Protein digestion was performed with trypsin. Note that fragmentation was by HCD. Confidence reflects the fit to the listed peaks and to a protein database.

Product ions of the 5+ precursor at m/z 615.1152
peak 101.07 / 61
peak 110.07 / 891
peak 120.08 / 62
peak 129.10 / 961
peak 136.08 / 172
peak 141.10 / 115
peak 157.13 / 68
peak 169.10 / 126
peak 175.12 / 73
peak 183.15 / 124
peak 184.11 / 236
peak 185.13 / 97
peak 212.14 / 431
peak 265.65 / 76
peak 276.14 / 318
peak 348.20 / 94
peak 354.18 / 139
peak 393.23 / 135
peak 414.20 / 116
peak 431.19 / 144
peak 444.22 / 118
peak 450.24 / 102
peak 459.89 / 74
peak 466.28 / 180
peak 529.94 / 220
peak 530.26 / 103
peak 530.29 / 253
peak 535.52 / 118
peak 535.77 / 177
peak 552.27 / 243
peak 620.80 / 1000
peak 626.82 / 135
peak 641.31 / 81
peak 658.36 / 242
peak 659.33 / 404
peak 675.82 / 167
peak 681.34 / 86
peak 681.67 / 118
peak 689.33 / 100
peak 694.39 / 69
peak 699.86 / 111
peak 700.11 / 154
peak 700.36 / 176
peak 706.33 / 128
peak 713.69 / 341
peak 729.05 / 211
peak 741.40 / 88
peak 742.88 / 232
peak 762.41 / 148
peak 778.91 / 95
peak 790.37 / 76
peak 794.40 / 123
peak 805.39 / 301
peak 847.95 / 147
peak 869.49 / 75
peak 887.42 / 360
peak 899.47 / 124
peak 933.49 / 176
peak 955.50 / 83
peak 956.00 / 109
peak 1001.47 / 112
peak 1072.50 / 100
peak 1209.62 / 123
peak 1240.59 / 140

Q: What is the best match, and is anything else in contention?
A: M[Oxidation]KPGFEVKPPELDPLHPAANPMEHFAR
Reliability: confident

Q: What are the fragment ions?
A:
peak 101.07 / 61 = ?
peak 110.07 / 891 = imm H
peak 120.08 / 62 = imm F
peak 129.10 / 961 = ?
peak 136.08 / 172 = ?
peak 141.10 / 115 = int PA-CO
peak 157.13 / 68 = ?
peak 169.10 / 126 = int PA
peak 175.12 / 73 = y1
peak 183.15 / 124 = ?
peak 184.11 / 236 = ?
peak 185.13 / 97 = ?
peak 212.14 / 431 = b2-CH4SO
peak 265.65 / 76 = y4^2
peak 276.14 / 318 = b2
peak 348.20 / 94 = int PLH
peak 354.18 / 139 = int PAAN
peak 393.23 / 135 = y3
peak 414.20 / 116 = y11^3
peak 431.19 / 144 = int PGFE
peak 444.22 / 118 = y7^2
peak 450.24 / 102 = ?
peak 459.89 / 74 = y12^3
peak 466.28 / 180 = ?
peak 529.94 / 220 = y14^3
peak 530.26 / 103 = int PGFEV
peak 530.29 / 253 = y4
peak 535.52 / 118 = ?
peak 535.77 / 177 = ?
peak 552.27 / 243 = int PPELD
peak 620.80 / 1000 = y11^2
peak 626.82 / 135 = ?
peak 641.31 / 81 = ?
peak 658.36 / 242 = int PGFEVK
peak 659.33 / 404 = y5
peak 675.82 / 167 = ?
peak 681.34 / 86 = y18^3
peak 681.67 / 118 = y18^3 iso1
peak 689.33 / 100 = y12^2
peak 694.39 / 69 = ?
peak 699.86 / 111 = ?
peak 700.11 / 154 = ?
peak 700.36 / 176 = ?
peak 706.33 / 128 = b6
peak 713.69 / 341 = y19^3
peak 729.05 / 211 = b20^3
peak 741.40 / 88 = b7-CH4SO
peak 742.88 / 232 = b13^2
peak 762.41 / 148 = ?
peak 778.91 / 95 = ?
peak 790.37 / 76 = y6
peak 794.40 / 123 = y14^2
peak 805.39 / 301 = b7
peak 847.95 / 147 = b15^2
peak 869.49 / 75 = b8-CH4SO
peak 887.42 / 360 = y7
peak 899.47 / 124 = ?
peak 933.49 / 176 = b8
peak 955.50 / 83 = ?
peak 956.00 / 109 = b17-H2O^2
peak 1001.47 / 112 = y8
peak 1072.50 / 100 = y9
peak 1209.62 / 123 = ?
peak 1240.59 / 140 = y11

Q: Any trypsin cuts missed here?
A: Count: 0.

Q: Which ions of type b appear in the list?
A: b2, b6, b7, b8, b13, b15 and b20.

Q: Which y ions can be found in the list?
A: y1, y3, y4, y5, y6, y7, y8, y9, y11, y12, y14, y18 and y19.